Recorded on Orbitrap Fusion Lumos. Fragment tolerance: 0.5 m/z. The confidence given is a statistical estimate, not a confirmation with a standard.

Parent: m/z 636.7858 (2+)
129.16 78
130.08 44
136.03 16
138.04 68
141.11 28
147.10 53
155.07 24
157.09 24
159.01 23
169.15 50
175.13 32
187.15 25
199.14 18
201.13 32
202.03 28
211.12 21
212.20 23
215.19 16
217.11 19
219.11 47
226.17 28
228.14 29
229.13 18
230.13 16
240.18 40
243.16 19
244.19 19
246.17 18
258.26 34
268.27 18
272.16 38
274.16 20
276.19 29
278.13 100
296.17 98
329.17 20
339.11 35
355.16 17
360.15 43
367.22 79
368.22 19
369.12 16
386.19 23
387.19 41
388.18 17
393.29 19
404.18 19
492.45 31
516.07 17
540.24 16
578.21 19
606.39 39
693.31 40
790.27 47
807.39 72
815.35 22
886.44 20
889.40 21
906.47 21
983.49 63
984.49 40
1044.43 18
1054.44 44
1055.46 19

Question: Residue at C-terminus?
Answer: That is lysine (K).

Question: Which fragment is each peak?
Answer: y1 147.10 | y2 276.19 | y5 606.39 | y6 693.31 | y7 807.39 | y8 906.47 | b2 199.14 | b3 296.17 | b4 367.22 | y1-H2O 129.16 | y3-H2O 386.19 | y8-NH3 889.40 | b3-H2O 278.13 | a3 268.27 | y3 or y7++ 404.18 | b4 isotope 368.22

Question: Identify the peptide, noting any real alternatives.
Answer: {"[Ammonia-loss]-QSPAVNSSDQEK": "confident, 99%"}

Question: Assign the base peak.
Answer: At m/z 278.13: b3-H2O, corresponding to the first 3 residues (QSP), charge 1+ after loss of water.

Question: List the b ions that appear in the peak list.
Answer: b2, b3 and b4.

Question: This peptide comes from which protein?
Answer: RAB11-binding protein RELCH (Relch, Q148V7), residues 421 to 432.